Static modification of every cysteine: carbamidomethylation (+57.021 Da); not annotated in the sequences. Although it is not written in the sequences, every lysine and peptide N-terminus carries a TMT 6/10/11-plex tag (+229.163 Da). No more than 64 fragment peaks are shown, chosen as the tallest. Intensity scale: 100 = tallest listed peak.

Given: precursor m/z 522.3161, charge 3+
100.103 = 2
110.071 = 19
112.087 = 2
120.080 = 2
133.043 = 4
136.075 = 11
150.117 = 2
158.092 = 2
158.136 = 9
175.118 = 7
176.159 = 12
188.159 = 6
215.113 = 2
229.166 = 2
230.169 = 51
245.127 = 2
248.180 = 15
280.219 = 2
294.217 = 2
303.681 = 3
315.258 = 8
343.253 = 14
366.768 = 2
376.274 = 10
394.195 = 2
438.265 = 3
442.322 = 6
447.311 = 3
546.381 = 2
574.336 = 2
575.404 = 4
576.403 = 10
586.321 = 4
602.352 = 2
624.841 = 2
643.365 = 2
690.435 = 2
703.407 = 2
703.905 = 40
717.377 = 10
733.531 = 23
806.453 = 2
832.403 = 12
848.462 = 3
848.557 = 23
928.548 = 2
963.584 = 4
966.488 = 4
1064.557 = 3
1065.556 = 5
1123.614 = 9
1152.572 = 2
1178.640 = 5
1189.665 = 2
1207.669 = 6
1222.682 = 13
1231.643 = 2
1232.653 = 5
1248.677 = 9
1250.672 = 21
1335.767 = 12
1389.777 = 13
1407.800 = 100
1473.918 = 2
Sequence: LVCDDKK
Probability correct: 0.99
PTMs: only the fixed ones
Elemental formula: C60[13C]12H124N13[15N]3O19S
Measured neutral mass: 1563.926 Da
Peak annotations: 133.043 -> imm C(cam) | 230.169 -> cleaved tag | 315.258 -> a1+ | 343.253 -> b1+ | 376.274 -> y1+ | 442.322 -> b2+ | 602.352 -> b3+ | 717.377 -> b4+ | 733.531 -> y2+ | 832.403 -> b5+ | 848.557 -> y3+ | 963.584 -> y4+ | 1123.614 -> y5+ | 1189.665 -> b6+ | 1222.682 -> y6+

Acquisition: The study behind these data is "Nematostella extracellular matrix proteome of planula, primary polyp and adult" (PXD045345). The material is from Nematostella vectensis. Conditions of this sample: material: decellularized mesoglea (extracellular matrix). Proteolysis: trypsin. For these measurements the instrument was Q Exactive.